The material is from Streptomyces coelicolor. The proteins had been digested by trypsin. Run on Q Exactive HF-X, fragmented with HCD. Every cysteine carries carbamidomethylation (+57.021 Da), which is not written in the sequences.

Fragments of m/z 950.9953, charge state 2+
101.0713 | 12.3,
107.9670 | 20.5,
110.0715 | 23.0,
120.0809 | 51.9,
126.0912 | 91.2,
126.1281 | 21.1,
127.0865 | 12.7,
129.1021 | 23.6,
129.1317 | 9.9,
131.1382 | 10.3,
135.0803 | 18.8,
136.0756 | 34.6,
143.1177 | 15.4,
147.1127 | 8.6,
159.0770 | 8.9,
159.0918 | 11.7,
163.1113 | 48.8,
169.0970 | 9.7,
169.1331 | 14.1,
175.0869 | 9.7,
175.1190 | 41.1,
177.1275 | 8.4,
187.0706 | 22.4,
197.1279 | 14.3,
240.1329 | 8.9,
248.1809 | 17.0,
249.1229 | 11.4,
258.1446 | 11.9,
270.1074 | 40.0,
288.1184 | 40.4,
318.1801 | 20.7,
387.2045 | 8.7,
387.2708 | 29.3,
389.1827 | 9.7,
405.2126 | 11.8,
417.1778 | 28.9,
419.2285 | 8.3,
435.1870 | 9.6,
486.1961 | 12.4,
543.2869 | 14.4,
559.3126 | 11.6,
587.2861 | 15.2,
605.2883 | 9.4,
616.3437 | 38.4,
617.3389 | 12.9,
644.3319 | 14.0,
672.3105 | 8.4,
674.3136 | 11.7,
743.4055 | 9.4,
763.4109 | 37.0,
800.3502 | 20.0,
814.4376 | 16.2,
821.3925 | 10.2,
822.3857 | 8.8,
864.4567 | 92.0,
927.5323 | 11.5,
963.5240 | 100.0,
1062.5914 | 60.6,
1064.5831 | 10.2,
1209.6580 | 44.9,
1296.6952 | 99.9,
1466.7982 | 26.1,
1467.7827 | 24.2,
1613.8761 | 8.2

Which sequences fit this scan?
DATFK(+42.01)SFVVTFGGDLVR
Est. probability: 0.99

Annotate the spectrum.
120.08 = imm F | 126.09 = imm K(ac)-NH3 | 143.12 = imm K(ac) | 159.08 = a2+ | 175.12 = y1+ | 187.07 = b2+ | 240.13 = int. K(+42.01)S-H2O | 249.12 = int. TF | 258.14 = int. K(+42.01)S | 270.11 = b3-H2O+ | 288.12 = b3+ | 318.18 = int. FK(+42.01) | 387.20 = int. FK(+42.01)S-H2O | 387.27 = y3+ | 405.21 = int. FK(+42.01)S | 417.18 = b4-H2O+ | 419.23 = int. TFK(+42.01) | 435.19 = b4+ | 559.31 = y5+ | 587.29 = b5-H2O+ | 605.29 = b5+ | 616.34 = y6+ | 674.31 = b6-H2O+ | 763.41 = y7+ | 864.46 = y8+ | 963.52 = y9+ | 1062.59 = y10+ | 1209.66 = y11+ | 1296.70 = y12+ | 1466.80 = y13+ | 1613.88 = y14+

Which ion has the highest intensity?
m/z: 963.5240 | Ion: y9+ | Description: the last 9 residues (VTFGGDLVR), charge 1+

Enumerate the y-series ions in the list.
y1, y3, y5, y6, y7, y8, y9, y10, y11, y12, y13 and y14.

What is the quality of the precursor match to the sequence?
The calculated value is m/z 950.9938, and the resulting error is +1.6 ppm.